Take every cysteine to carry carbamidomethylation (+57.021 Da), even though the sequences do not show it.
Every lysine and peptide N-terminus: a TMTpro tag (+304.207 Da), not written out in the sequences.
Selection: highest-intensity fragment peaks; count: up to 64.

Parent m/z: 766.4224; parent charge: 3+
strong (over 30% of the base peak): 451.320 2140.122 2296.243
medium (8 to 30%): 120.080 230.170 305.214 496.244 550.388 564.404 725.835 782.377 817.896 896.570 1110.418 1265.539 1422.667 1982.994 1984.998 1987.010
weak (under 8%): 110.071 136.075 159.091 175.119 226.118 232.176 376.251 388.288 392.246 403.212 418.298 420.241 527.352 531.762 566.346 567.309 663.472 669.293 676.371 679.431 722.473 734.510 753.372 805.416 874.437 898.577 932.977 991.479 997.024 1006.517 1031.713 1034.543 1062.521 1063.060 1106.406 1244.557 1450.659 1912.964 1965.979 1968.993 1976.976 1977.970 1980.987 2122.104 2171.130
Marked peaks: 451.32: y1 +K, 550.39: y2 +V, 663.47: y3 +I, 734.51: y4 +A, 1031.71: y7 +ALL, 392.25: b1 +S, 1450.66: b11, 1422.67: a11, 120.08: immonium F, 305.21: whole tag
Call: SETSGSFEDALLAIVK with a sodium ion in place of a proton (+21.982 Da) (unlocalised)
Assignment confidence: 40%
Precursor neutral mass: 2296.245 Da

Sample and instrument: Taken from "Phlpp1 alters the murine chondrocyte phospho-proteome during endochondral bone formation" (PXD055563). Sample species: Mus musculus. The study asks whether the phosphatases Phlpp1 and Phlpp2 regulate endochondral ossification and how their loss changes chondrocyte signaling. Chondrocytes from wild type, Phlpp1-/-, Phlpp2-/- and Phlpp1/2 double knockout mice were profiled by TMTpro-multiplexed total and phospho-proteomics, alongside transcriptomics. Sample conditions: material: chondrocytes; extract: total protein (unenriched); fraction: 06. Digestion: trypsin. The experiment used Orbitrap Fusion Lumos as its mass spectrometer.